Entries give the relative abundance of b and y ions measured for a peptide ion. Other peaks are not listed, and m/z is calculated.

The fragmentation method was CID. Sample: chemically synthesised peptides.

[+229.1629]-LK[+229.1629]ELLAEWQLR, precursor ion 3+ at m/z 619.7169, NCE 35
[175.119,1.6] y1
[288.203,3.2] y2
[343.254,8.1] b1
[401.714,22.6] y6^2+
[415.281,3.2] b3^2+
[416.262,100.0] y3
[458.256,11.3] y7^2+
[471.823,54.8] b4^2+
[514.798,11.3] y8^2+
[528.365,56.4] b5^2+
[563.884,51.6] b6^2+
[602.341,45.2] y4
[628.405,67.7] b7^2+
[700.512,3.2] b2
[721.445,32.3] b8^2+
[731.383,16.1] y5
[757.948,11.3] y10^2+
[785.474,40.3] b9^2+
[802.421,32.3] y6
[829.555,3.2] b3
[842.016,22.6] b10^2+
[915.505,25.8] y7
[942.639,3.2] b4
[1028.589,14.5] y8
[1055.723,1.6] b5
[1126.760,1.6] b6
[1157.631,3.2] y9
[1255.803,3.2] b7

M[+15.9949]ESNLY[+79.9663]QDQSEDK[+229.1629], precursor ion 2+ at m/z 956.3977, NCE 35
[277.085,3.0] b2
[364.117,3.0] b3
[376.276,66.0] y1
[475.735,1.0] y6^2+
[478.160,8.0] b4
[491.303,34.0] y2
[539.764,2.0] y7^2+
[591.244,37.0] b5
[620.345,37.0] y3
[661.279,5.0] y8^2+
[707.377,100.0] y4
[717.821,7.0] y9^2+
[774.843,6.0] y10^2+
[818.359,89.0] y11^2+
[834.274,38.0] b6
[835.436,80.0] y5
[882.880,10.0] y12^2+
[950.463,16.0] y6
[962.333,1.0] b7
[1077.359,28.0] b8
[1078.521,91.0] y7
[1205.418,17.0] b9
[1292.450,10.0] b10
[1321.551,87.0] y8
[1421.493,6.0] b11
[1434.635,25.0] y9
[1536.520,15.0] b12
[1548.678,16.0] y10
[1635.710,6.0] y11

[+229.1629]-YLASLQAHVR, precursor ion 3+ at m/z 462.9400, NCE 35
[175.119,17.4] y1
[206.127,4.3] y3^2+
[241.645,13.0] y4^2+
[274.187,13.0] y2
[305.675,8.7] y5^2+
[362.217,17.4] y6^2+
[393.234,8.7] b1
[405.733,26.1] y7^2+
[411.246,47.8] y3
[441.251,56.5] y8^2+
[482.283,73.9] y4
[497.793,8.7] y9^2+
[506.318,21.7] b2
[557.316,21.7] b8^2+
[577.355,39.1] b3
[606.851,21.7] b9^2+
[610.342,60.8] y5
[664.387,100.0] b4
[723.426,13.0] y6
[777.471,26.1] b5
[905.529,4.3] b6